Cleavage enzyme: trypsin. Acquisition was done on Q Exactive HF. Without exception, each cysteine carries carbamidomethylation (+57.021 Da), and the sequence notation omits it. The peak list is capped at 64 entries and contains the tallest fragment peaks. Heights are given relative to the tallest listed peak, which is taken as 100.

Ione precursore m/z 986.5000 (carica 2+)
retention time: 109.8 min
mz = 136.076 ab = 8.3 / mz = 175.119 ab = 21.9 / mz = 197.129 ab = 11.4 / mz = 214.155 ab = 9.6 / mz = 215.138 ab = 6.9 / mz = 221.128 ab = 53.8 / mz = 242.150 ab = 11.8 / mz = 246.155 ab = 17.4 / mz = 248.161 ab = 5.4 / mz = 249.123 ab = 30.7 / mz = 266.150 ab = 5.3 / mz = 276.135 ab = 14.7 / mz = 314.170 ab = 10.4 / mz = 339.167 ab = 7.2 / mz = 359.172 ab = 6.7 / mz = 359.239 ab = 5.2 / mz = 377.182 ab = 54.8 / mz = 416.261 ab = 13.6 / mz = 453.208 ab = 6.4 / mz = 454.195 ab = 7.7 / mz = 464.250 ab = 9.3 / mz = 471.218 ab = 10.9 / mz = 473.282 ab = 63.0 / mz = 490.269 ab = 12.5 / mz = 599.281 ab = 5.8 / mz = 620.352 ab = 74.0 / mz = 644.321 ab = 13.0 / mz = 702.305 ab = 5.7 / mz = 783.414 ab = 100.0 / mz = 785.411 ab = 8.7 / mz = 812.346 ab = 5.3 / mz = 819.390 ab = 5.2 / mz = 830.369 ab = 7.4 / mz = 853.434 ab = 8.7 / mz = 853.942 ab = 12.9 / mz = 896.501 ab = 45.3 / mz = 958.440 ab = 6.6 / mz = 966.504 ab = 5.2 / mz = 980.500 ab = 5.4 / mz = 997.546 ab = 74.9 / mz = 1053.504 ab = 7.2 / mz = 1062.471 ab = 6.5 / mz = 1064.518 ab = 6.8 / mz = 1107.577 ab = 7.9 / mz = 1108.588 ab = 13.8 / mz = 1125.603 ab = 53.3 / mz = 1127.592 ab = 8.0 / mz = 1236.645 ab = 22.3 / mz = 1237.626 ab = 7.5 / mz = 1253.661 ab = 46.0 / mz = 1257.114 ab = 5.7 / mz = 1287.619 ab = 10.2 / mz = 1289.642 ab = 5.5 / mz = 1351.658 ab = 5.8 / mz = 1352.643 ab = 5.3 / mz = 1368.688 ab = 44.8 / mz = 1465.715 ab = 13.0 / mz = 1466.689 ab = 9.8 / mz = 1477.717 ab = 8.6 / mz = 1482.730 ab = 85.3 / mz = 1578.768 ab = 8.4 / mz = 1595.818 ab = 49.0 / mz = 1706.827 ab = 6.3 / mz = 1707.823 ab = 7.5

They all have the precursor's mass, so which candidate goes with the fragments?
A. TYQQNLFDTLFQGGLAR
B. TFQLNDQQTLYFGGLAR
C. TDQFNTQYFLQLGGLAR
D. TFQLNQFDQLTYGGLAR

TFQLNDQQTLYFGGLAR (B). The number of matched b and y ions is 5 for A, 18 for B, 5 for C and 11 for D.

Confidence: 99%
Annotated peaks:
136.08 → imm(Y)
175.12 → y1
197.13 → internal TL-H2O
214.16 → internal QL-CO
215.14 → internal TL
221.13 → a2
242.15 → internal QL
246.16 → y2
249.12 → b2
276.14 → internal FQ
359.17 → b3-H2O
359.24 → y3
377.18 → b3
416.26 → y4
471.22 → internal QLND
473.28 → y5
490.27 → b4
620.35 → y6
702.31 → b6-NH3
783.41 → y7
830.37 → b7-NH3
853.43 → y15-H2O++
853.94 → y15-H2O++ 13C
896.50 → y8
997.55 → y9
1125.60 → y10
1236.65 → y11-NH3
1253.66 → y11
1351.66 → y12-NH3
1352.64 → b11
1368.69 → y12
1465.72 → y13-NH3
1482.73 → y13
1595.82 → y14